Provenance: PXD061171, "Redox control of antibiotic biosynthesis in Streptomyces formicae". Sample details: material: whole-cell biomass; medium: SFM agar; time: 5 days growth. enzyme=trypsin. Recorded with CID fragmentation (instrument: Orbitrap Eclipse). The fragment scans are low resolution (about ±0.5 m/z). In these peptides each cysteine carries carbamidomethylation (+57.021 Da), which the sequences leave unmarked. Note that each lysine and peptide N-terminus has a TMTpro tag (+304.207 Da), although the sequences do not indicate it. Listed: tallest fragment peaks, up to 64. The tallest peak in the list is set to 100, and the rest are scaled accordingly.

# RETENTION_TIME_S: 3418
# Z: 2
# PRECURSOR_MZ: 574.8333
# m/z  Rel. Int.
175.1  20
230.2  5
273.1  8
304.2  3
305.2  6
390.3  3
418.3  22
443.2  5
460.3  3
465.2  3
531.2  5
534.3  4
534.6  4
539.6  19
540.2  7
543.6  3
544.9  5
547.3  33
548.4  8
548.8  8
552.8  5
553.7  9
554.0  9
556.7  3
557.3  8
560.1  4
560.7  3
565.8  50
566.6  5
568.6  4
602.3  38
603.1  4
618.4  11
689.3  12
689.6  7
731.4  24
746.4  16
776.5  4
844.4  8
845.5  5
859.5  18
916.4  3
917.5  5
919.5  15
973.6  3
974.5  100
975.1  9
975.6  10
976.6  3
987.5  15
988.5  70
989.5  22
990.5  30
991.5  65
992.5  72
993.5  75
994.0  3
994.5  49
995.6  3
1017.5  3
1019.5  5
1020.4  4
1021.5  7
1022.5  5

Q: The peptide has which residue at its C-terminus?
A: Arginine, symbol R.

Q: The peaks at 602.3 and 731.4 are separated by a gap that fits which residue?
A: Observed 129.1, residue mass 129.0, matched to glutamate (E).

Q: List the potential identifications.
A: LEAAGLDR - high, 99%

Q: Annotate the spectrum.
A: {"175.1": "y1+ +R", "460.3": "y4+ +GLD", "531.2": "y5+ +A", "602.3": "y6+ +A", "731.4": "y7+ +E", "418.3": "b1+ +L", "547.3": "b2+ +E", "618.4": "b3+ +A", "689.3": "b4+ +A", "746.4": "b5+ +G", "859.5": "b6+ +L", "974.5": "b7+ +D", "273.1": "y2-NH3+", "443.2": "y4-NH3+", "390.3": "a1+", "565.8": "p-H2O++", "548.4": "b2+ 13C", "603.1": "y6+ 13C"}

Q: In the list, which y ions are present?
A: y1, y4, y5, y6 and y7.

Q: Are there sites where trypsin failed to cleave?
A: No, none.

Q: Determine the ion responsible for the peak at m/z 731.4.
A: The peak at m/z 731.4 is the ion y7+, which here means the last 7 residues (EAAGLDR), charge 1+.